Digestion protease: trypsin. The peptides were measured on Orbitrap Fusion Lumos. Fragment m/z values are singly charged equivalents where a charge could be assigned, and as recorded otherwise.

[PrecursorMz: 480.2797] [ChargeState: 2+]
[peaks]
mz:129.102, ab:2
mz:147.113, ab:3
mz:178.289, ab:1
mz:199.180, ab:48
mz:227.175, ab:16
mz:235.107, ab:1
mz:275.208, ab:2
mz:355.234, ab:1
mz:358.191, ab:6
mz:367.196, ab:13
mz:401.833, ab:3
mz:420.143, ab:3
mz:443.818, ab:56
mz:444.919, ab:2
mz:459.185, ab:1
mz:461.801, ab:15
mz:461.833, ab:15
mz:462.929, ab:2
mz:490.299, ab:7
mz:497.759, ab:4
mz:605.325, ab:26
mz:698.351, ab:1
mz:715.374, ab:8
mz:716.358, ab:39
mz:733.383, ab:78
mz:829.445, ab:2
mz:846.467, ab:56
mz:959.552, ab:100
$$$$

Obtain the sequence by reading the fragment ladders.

Precursor (2+) at m/z 480.2797: neutral mass 958.545 Da.

y-ion series, C-terminus onward, starting at 19.018 (water plus a proton):
y1 147.113: +128.095 = K
y2 275.208: +128.095 = K
y4 490.299: +215.091 = a gap that fits N + T, or Q + S (order open)
y5 605.325: +115.026 = D
y6 733.383: +128.058 = Q
y7 846.467: +113.084 = L/I
MH+ exceeds the last y ion by 113.09, corresponding to L/I

With a proton (1.007) as the starting point, the b ladder from the N-terminus reads:
b2 227.175: +226.168 = a gap consistent with L/I + L/I
b3 355.234: +128.059 = Q

These steps get as far as LLQD{215.091}KK, leaving the gaps open. Mass does not tell L from I, so L stands for either.

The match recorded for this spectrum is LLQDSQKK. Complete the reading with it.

SQ weighs 215.091, for the gap of 215.091.
The whole peptide comes to 958.545 Da, against 958.545 measured.

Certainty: 99%
Ion assignments: 129.102 y_1-H2O, 147.113 y_1, 199.180 a_2, 227.175 b_2, 275.208 y_2, 355.234 b_3, 358.191 y_6-H2O++, 367.196 y_6++, 459.185 int(QDSQ), 490.299 y_4, 605.325 y_5, 715.374 y_6-H2O, 716.358 y_6-NH3, 733.383 y_6, 829.445 y_7-NH3, 846.467 y_7, 959.552 precursor